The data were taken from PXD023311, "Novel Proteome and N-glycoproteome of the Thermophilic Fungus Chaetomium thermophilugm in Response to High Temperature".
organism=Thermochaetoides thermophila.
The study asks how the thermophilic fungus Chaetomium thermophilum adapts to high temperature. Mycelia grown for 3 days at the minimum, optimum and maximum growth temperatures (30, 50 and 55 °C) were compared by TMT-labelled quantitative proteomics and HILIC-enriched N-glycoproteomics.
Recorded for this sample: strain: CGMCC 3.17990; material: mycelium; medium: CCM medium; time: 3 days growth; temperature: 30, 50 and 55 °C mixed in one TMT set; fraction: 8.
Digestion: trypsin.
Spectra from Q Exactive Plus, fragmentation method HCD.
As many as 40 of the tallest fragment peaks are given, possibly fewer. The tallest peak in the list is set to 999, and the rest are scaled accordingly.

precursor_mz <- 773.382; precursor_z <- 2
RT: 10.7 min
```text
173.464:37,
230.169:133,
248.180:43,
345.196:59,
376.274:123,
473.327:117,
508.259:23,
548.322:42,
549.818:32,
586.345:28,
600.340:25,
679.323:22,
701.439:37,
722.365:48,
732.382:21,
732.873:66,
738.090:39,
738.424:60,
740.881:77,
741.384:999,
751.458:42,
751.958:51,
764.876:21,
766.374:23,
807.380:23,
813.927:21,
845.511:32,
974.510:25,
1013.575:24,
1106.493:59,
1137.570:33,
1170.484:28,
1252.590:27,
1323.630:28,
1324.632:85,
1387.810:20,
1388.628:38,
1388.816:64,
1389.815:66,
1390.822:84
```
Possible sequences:
1) [TMT6plex]-DYGNQTM[Oxidation]DK[TMT6plex] 0.90
Molecular formula: C59[13C]8H106N14[15N]2O23S | Explained intensity: 54% | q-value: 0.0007 | From protein: Chorismate synthase (CTHT_0015480, G0S202) | Protein positions: 92-100 | Organism: Chaetomium thermophilum
Fragment matches:
cleaved tag	230.169
b1	345.196
y1	376.274
b2	508.259
b4	679.323
prec-CH4SO++	741.384
b5	807.380
y7-CH4SO	974.510
b8-CH4SO	1106.493
y8-CH4SO	1137.570
b8	1170.484